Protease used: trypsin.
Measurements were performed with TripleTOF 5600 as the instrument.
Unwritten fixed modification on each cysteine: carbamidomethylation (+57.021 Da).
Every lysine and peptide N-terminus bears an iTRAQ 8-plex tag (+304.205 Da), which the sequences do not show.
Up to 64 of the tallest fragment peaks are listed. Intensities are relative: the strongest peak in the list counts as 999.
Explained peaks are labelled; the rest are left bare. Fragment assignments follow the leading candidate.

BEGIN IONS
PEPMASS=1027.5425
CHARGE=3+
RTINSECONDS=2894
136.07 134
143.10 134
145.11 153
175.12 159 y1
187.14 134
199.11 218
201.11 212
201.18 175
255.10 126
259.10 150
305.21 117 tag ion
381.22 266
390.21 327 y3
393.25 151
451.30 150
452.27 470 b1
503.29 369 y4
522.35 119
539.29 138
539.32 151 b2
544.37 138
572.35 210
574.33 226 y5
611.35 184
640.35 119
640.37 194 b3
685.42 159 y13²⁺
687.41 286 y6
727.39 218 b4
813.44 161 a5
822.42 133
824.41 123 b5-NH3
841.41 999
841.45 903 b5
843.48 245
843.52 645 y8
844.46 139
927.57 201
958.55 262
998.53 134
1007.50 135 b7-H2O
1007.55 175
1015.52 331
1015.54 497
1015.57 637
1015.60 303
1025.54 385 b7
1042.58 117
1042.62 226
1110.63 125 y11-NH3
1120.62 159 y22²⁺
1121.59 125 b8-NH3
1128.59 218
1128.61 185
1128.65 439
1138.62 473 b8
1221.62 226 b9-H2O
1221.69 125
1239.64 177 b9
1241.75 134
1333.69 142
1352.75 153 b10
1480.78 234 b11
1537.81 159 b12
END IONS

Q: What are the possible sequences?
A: FSTSNPSITLQGSSEILGNGVLALTNR 0.99

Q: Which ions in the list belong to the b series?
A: b1, b2, b3, b4, b5, b7, b8, b9, b10, b11 and b12.